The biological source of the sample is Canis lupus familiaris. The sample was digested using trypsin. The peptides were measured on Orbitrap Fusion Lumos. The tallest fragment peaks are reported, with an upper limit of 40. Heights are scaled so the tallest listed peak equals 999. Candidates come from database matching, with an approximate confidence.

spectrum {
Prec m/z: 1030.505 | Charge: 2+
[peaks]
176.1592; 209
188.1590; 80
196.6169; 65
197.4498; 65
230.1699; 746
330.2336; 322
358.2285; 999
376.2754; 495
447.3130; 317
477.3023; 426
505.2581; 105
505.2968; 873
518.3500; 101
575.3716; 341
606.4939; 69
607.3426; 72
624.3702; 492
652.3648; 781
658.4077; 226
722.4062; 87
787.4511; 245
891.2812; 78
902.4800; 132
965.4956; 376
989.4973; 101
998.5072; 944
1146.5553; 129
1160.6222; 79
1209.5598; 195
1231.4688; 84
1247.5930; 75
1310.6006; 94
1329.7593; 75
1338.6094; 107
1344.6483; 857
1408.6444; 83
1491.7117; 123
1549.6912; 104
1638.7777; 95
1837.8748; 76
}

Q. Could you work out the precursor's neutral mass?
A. 2058.995 Da, from (m/z − 1.00728) × 2.

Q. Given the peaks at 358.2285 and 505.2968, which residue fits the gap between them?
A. A residue mass of 147.0684, that of phenylalanine (F), matches the observed gap of 147.0683.

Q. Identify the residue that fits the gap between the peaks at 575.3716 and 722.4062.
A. Gap: 147.0346 | Match: methionine (M) with oxidation | Residue mass: 147.0354

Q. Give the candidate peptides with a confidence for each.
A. [TMT6plex]-QFFPTDEDEM[Oxidation]GAAK[TMT6plex] 0.99

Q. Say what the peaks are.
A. 230.1699 = whole tag | 330.2336 = a1 | 358.2285 = b1 | 376.2754 = y1 | 447.3130 = y2 | 477.3023 = a2 | 505.2968 = b2 | 518.3500 = y3 | 575.3716 = y4 | 624.3702 = a3 | 652.3648 = b3 | 658.4077 = y5-CH4SO | 722.4062 = y5 | 787.4511 = y6-CH4SO | 902.4800 = y7-CH4SO | 965.4956 = b6 | 998.5072 = parent-CH4SO 2+ | 1209.5598 = b8 | 1247.5930 = y10-CH4SO | 1310.6006 = a9 | 1338.6094 = b9 | 1344.6483 = y11-CH4SO | 1408.6444 = y11 | 1491.7117 = y12-CH4SO | 1549.6912 = b12-CH4SO | 1638.7777 = y13-CH4SO

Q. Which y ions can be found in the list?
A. y1, y2, y3, y4, y5 and y11.